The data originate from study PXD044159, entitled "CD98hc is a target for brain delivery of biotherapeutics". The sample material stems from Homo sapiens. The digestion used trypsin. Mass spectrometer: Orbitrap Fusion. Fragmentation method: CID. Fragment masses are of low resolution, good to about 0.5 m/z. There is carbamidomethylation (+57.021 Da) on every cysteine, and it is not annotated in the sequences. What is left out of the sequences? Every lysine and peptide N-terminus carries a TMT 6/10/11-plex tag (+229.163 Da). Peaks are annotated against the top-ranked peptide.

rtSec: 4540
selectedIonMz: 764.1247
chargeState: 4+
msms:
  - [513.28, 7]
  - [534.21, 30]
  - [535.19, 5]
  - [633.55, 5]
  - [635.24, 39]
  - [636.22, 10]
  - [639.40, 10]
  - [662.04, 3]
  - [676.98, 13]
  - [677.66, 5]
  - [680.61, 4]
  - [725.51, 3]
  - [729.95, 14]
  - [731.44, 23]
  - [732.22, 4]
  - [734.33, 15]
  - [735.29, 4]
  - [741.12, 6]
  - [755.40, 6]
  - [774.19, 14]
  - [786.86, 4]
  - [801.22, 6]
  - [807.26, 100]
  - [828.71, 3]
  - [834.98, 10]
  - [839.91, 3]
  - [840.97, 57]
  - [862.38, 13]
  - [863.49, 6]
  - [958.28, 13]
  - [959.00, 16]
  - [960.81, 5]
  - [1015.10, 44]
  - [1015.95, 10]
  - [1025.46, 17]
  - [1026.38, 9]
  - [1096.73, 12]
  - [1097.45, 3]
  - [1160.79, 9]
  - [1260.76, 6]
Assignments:
| m/z | ion |
|---|---|
| 534.21 | y4 |
| 635.24 | y5 |
| 734.33 | y6 |
| 862.38 | y7 |
| 1025.46 | y8 |
| 729.95 | b11++ |
| 786.86 | b12++ |
| 958.28 | b15++ |
| 1015.10 | b16++ |
| 1096.73 | b17++ |
| 1160.79 | b18++ |
| 1260.76 | b20++ |
| 834.98 | b13-H2O++ |
| 535.19 | y4 isotope |
| 636.22 | y5 isotope |
| 735.29 | y6 isotope |
| 863.49 | y7 isotope |
| 1026.38 | y8 isotope |
Call: QATAHCPNSYVNNNDIYQVTPVYR
ID confidence: fairly high
Mods: only the fixed ones
Elemental formula: C130[13C]4H202N37[15N]O42S
Calculated monoisotopic mass: 3052.4664 Da
Precursor mass error: +1.1 ppm
Explained intensity: 46%
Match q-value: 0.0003
Protein match: Tubulointerstitial nephritis antigen-like (TINAGL1, Q9GZM7)
Organism: Homo sapiens
Measured neutral mass: 3052.470 Da
Residues whose order the peaks leave open: Q1-V11, N13-D15, P21-R24